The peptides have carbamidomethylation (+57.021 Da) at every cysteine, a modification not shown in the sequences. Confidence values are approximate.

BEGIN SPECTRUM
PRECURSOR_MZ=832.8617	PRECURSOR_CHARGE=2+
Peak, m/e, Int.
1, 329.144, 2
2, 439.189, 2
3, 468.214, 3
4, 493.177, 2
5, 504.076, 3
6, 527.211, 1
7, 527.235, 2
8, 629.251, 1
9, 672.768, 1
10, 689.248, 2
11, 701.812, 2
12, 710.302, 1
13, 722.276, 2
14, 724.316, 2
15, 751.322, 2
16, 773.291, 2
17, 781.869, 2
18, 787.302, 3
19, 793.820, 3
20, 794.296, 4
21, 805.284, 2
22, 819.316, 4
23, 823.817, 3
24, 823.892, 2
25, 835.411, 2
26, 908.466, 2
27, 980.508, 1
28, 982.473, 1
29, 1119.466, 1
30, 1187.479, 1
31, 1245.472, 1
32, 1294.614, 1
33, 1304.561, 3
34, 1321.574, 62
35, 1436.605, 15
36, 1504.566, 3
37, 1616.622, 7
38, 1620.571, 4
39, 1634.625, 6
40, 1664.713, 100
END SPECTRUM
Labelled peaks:
y5 724.316
y10 1321.574
y11 +D 1436.605
y8-H2O 1119.466
y10-NH3 1304.561
y11-NH3(2+) 710.302
p 1664.713
Leading candidate: LDDPSCPRPECYR
Confidence: 0.90
Elemental formula: C68H105N21O24S2
Monoisotopic mass: 1663.7083 Da
Mass error: +0.3 ppm
Bond coverage: 3 of 12
Protein's organism: Mus musculus
Residues whose order the peaks leave open: L1-D2, P4-R8, P9-R13

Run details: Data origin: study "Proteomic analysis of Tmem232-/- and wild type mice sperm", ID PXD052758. Sample origin: Mus musculus. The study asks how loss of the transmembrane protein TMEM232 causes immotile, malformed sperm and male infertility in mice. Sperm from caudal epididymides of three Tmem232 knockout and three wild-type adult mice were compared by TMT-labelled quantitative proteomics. Experimental condition: material: sperm from caudal epididymis; time: 8 weeks old; multiplexed genotypes: Tmem232 knockout and wild type. Digested with trypsin. The mass spectrometer used for acquisition was timsTOF Pro. Charge deconvolution was applied to those fragments whose charge was readable.